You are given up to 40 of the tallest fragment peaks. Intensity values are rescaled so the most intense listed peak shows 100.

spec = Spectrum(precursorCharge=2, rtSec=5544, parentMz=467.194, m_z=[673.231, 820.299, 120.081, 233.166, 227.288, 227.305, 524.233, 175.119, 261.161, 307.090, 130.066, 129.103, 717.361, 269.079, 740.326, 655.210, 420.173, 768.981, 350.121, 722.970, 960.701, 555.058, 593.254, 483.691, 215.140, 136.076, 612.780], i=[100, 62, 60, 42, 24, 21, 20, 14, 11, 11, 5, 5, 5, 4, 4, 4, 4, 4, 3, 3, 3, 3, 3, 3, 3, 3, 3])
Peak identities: 175.119 = y1 +R, 524.233 = y4 +SIC[Methylthio], 673.231 = y5 +C[Methylthio], 820.299 = y6 +F, 261.161 = b2 +IF, 307.090 = y2-NH3, 420.173 = y3-NH3, 233.166 = a2, 350.121 = int C[Methylthio]SI, 120.081 = immonium F
Hits:
1) IFC[Methylthio]SIC[Methylthio]R | confident, 99%
PTMs: methylthio (MMTS) blocking on C3 and methylthio (MMTS) blocking on C6 | Theoretical neutral mass: 932.3741 Da | Intensity explained: 77% | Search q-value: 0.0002 | Neutral mass: 932.373 Da | Order taken from the database: S4-C6

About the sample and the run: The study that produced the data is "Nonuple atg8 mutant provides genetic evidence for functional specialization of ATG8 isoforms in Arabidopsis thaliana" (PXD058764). The specimen is from Arabidopsis thaliana. Recorded for this sample: strain: Col-0; material: seedlings, 7-day-old; extract: streptavidin pull-down of biotinylated proteins, on-bead trypsin digest. Digestion protease: trypsin. MS2 spectra: HCD, acquired on Orbitrap Exploris 480.